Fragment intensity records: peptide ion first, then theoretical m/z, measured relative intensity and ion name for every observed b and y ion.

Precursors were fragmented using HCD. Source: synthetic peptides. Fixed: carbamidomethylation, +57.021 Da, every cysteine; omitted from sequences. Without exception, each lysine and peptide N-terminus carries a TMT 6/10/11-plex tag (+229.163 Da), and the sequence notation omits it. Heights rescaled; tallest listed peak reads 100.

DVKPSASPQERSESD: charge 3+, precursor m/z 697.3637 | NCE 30
134.045	3	y1
221.077	17	y2
345.197	40	b1
401.265	100	b3^2+
437.151	2	y4
444.266	9	b2
449.792	4	b4^2+
474.207	8	y8^2+
493.308	16	b5^2+
528.826	33	b6^2+
572.342	84	b7^2+
593.253	17	y5
645.284	6	y12^2+
684.898	24	b9^2+
722.295	3	y6
749.419	28	b10^2+
801.523	4	b3
823.913	10	y13^2+
873.447	26	y14^2+
947.406	15	y8
1034.438	8	y9
1105.476	4	y10
1289.560	15	y12

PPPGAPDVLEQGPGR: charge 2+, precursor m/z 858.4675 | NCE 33
175.119	20	y1
327.223	52	b1
329.193	15	y3
386.215	29	y4
424.276	13	b2
514.273	68	y5
534.278	2	y10^2+
578.350	15	b4
643.316	8	y6
646.833	9	y13^2+
649.387	56	b5
695.360	37	y14^2+
756.400	8	y7
855.468	100	y8
861.467	58	b7
960.535	13	b8
970.495	2	y9
1067.548	30	y10
1073.619	11	b9
1138.585	6	y11
1195.607	20	y12
1202.662	21	b10
1292.659	45	y13
1330.720	11	b11
1387.742	7	b12
1389.712	85	y14

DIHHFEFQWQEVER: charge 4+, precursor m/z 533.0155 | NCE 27
175.119	7	y1
304.162	7	y2
330.669	2	y5^2+
345.197	3	b1
366.703	7	b4^2+
385.864	1	b7^3+
403.230	19	y3
423.709	3	y6^2+
428.551	6	b8^3+
440.237	7	b5^2+
458.281	1	b2
490.577	3	b9^3+
504.759	31	b6^2+
532.273	60	y4
576.277	2	b11^3+
578.293	36	b7^2+
595.340	7	b3
642.322	100	b8^2+
660.331	26	y5
732.399	3	b4
735.362	13	b9^2+
799.391	2	b10^2+
846.410	9	y6
863.912	1	b11^2+
879.467	1	b5

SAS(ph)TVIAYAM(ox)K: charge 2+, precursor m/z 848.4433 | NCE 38
317.202	90	b1
376.276	100	y1
388.239	79	b2
523.311	13	y2
594.348	19	y3
755.354	16	b5
757.412	20	y4
828.449	26	y5
868.438	22	b6
939.475	15	b7
941.533	13	y6

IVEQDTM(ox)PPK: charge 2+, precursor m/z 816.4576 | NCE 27
343.254	33	b1
376.276	12	y1
442.323	20	b2
473.328	9	y2
570.381	100	y3
571.365	33	b3
699.424	10	b4
717.417	6	y4
814.451	51	b5
818.464	40	y5
915.498	11	b6
933.491	8	y6
1061.550	10	y7
1062.534	47	b7
1190.592	10	y8
1289.661	6	y9